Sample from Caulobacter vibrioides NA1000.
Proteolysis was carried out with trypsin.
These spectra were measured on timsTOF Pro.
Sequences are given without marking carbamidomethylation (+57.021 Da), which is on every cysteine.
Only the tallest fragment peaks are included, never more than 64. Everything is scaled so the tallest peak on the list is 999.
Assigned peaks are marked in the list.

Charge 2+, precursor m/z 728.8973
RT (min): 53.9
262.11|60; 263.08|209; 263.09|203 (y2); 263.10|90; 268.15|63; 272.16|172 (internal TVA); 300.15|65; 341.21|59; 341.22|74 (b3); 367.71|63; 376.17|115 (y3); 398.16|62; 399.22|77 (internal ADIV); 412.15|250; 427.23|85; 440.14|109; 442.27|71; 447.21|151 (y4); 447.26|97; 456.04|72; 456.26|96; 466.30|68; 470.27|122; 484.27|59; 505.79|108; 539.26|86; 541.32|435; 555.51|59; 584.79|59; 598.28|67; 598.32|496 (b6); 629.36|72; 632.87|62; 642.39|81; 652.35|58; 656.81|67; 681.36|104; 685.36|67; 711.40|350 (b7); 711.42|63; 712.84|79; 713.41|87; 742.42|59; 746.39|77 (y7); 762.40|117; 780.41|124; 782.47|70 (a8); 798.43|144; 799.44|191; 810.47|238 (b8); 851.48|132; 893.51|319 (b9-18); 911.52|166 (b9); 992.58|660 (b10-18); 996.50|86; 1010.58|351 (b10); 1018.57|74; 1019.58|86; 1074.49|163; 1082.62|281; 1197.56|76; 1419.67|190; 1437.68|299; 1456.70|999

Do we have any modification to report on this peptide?
The answer is no.

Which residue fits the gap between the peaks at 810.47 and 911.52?
Gap of 101.05 observed, consistent with residue mass 101.05 for threonine (T).

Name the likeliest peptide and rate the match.
IVQAADIVTVALDE (99%)

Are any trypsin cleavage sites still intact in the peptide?
It has none.

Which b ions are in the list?
b3, b6, b7, b8, b9 and b10.

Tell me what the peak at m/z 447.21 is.
m/z 447.21: y4, the last 4 residues (ALDE), charge 1+.